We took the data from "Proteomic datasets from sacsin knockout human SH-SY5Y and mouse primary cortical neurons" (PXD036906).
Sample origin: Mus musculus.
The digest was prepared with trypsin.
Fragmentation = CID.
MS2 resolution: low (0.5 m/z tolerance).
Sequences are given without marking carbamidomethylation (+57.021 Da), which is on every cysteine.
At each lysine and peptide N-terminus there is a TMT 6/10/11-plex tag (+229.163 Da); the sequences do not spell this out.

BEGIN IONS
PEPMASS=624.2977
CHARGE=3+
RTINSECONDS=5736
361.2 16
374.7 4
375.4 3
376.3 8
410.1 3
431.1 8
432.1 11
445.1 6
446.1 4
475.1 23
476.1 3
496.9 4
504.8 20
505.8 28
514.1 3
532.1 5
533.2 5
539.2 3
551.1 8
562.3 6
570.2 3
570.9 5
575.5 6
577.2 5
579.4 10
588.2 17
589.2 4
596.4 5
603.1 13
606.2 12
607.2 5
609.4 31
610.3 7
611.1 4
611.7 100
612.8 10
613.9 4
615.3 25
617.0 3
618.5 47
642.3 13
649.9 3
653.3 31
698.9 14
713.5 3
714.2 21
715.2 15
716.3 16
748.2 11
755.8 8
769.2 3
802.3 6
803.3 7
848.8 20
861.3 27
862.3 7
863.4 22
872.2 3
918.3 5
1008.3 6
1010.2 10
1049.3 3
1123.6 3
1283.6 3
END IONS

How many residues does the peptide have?
Residue count: 12.

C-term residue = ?
Arginine [R].

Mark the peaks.
y2 = 361.2; y5²⁺ = 374.7; y6²⁺ = 432.1; y3 = 475.1; y3 13C = 476.1; b6²⁺ = 504.8; y7²⁺ = 505.8; b3 = 551.1; b7²⁺ = 562.3; y8²⁺ = 579.4; y4 = 588.2; y4 13C = 589.2; precursor-H2O³⁺ = 618.5; b8²⁺ = 642.3; b9²⁺ = 698.9; b4 = 714.2; y5 = 748.2; b10²⁺ = 755.8; b11²⁺ = 848.8; b5 = 861.3; b5 13C = 862.3; b6 = 1008.3; y7 = 1010.2; b8 = 1283.6

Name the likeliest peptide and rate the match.
GTYYFFDCLNWR [almost certain]

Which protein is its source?
CCR4-NOT transcription complex subunit 2 (Cnot2, Q8C5L3), residues 497 to 508.

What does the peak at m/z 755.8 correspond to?
It is b10²⁺ at m/z 755.8: the first 10 residues (GTYYFFDCLN), charge 2+.

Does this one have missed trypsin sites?
No site was missed.